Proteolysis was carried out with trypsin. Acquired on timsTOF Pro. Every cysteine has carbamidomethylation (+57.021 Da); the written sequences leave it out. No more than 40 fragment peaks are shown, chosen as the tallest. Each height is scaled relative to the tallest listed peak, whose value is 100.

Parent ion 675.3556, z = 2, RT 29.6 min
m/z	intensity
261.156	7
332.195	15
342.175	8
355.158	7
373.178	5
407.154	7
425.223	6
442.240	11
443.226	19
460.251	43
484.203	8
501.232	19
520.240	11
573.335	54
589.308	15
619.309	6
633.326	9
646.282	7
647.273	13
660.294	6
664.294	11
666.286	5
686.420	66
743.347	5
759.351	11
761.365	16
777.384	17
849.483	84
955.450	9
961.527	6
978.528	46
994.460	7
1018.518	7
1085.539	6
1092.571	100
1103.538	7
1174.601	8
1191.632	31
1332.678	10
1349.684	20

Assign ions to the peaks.
y2 = 261.16; y3 = 332.20; b4-NH3 = 355.16; int. NEY = 407.15; y4-H2O = 442.24; y4-NH3 = 443.23; y4 = 460.25; b5-NH3 = 484.20; b5 = 501.23; int. NEYL = 520.24; y5 = 573.34; b6-H2O = 646.28; b6-NH3 = 647.27; b6 = 664.29; y6 = 686.42; b7 = 777.38; y7 = 849.48; y8 = 978.53; b9 = 1018.52; y9 = 1092.57; y10-NH3 = 1174.60; y10 = 1191.63

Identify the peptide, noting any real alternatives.
SAVNEYLIQANK (99%)

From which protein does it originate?
Peptidase M23 (BKM63_06345, A0A1J7BV91), residues 54 to 65 (shared; other genes: 1).

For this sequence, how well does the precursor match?
Compared with the calculated m/z (675.3566), the error amounts to -1.5 ppm.

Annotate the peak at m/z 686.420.
That peak, m/z 686.420, is y6: the last 6 residues (LIQANK), charge 1+.